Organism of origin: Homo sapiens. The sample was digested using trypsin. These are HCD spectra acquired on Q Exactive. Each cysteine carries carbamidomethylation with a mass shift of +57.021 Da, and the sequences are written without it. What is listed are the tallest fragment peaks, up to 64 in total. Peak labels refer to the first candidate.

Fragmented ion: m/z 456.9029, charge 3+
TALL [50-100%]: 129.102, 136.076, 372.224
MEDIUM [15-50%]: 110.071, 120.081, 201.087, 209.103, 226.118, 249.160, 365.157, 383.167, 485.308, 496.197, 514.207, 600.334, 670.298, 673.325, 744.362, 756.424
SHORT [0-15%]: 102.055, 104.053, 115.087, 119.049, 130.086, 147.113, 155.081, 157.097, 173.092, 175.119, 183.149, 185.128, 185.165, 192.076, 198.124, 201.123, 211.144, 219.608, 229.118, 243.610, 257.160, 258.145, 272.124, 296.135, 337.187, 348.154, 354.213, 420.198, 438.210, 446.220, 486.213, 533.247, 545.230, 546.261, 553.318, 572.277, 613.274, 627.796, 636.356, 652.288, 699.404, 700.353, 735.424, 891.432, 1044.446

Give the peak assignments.
372.224 = y3; 129.102 = y1-H2O; 600.334 = y5; 226.118 = internal PQ; 514.207 = b5; 756.424 = y7; 670.298 = b7; 209.103 = b2; 496.197 = b5-H2O; 110.071 = H immonium; 485.308 = y4; 365.157 = b4-H2O; 383.167 = b4; 147.113 = y1; 201.123 = internal N[Deamidated]L-CO; 258.145 = y2-NH3; 354.213 = y3-H2O; 613.274 = b6; 486.213 = a5; 157.097 = internal VG; 652.288 = b7-H2O; 183.149 = internal LP-CO; 272.124 = internal GVN[Deamidated]; 296.135 = b3; 699.404 = y6; 130.086 = y1-NH3; 198.124 = internal PQ-CO; 229.118 = internal N[Deamidated]L; 211.144 = internal LP; 104.053 = M immonium; 257.160 = y2-H2O

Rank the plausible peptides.
AHSSMVGVN[Deamidated]LPQK
Probability: 99%

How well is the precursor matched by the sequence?
Calculation gives m/z 456.9029, hence an error of +0.1 ppm.

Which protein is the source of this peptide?
Phosphoglycerate kinase 1 (PGK1, P00558), residues 172 to 184.

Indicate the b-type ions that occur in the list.
b2, b3, b4, b5, b6 and b7.